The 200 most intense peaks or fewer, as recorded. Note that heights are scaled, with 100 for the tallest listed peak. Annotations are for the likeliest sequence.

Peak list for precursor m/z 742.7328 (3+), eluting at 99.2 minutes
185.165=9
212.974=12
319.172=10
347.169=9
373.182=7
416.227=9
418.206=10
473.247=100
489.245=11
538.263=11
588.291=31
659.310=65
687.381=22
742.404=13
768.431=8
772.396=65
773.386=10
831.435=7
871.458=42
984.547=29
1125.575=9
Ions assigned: 319.17 y3 +GSR, 416.23 y4 +P, 473.25 y5 +G, 659.31 y7 +AD, 772.40 y8 +L, 871.46 y9 +V, 984.55 y10 +L, 347.17 b4, 418.21 b5 +A, 489.25 b6 +A, 687.38 b8 +VV, 831.44 b10 +SG, 1125.58 b14-H2O
First choice: AAGFAAVVSGAGPSVLVLADGPGSR (confidence 0.99)
Mods: none
Backbone bonds with an ion: 12 of 24
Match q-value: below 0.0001
Protein match: Homoserine kinase (thrB, A0AAJ5V917)
Residues: 259-283
Precursor neutral mass: 2225.177 Da
Order not fixed by the main ion series: A1-F4, S9-G10, A11-V15, A19-D20, G23-R25

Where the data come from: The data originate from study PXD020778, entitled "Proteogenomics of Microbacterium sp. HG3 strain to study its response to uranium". The analysed material came from Microbacterium sp. The proteins were cleaved with trypsin. Which instrument? Q Exactive HF.